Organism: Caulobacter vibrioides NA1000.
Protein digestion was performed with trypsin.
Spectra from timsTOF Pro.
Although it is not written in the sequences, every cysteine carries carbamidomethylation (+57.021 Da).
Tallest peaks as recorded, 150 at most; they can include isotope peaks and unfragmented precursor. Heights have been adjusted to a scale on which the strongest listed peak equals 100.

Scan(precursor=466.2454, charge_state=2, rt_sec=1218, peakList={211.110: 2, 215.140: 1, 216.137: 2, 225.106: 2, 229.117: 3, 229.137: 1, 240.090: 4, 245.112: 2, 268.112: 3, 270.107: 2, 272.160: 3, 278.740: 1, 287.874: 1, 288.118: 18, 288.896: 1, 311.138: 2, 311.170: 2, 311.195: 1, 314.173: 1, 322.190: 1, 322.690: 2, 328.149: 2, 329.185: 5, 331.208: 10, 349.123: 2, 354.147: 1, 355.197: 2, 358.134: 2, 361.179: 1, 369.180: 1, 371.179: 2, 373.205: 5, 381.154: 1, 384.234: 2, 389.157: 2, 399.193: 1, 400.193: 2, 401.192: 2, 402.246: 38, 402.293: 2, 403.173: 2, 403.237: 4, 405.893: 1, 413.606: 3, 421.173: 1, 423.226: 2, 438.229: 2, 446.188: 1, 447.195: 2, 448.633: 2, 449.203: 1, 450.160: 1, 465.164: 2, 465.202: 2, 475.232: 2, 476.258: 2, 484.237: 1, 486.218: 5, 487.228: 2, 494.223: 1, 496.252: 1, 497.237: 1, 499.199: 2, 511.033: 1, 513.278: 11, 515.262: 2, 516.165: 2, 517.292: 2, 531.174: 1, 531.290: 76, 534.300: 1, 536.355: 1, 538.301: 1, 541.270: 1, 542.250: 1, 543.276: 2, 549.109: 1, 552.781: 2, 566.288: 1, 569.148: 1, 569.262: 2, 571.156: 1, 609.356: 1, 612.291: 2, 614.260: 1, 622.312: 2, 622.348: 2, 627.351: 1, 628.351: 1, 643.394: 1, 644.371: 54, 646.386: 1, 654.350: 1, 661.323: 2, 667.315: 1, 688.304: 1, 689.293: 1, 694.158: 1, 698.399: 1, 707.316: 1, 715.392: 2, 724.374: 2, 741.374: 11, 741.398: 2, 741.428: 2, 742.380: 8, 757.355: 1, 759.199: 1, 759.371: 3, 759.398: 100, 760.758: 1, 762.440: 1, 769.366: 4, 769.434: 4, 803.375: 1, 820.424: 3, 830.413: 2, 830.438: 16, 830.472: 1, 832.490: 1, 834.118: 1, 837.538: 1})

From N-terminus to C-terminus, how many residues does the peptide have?
It contains 9 residues.

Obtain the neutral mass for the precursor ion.
A neutral mass of 930.476 Da follows from (m/z − 1.00728) × 2.

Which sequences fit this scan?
{"TADIEAGVR": "confident"}

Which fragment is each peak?
ion	m/z
internal-DI	229.117
b3-H2O	270.107
b3	288.118
y6-NH3(2+)	314.173
y6(2+)	322.690
y3	331.208
y4-H2O	384.234
y4	402.246
y5-H2O	513.278
y5	531.290
y6-NH3	627.351
y6	644.371
y7-H2O	741.398
y7	759.398
y8	830.438

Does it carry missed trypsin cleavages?
No missed sites.

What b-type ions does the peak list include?
b3.

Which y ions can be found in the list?
y3, y4, y5, y6, y7 and y8.

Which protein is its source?
Lipid A biosynthesis lauroyl acyltransferase (CCNA_02333, A0A0H3C8T4), residues 263 to 271.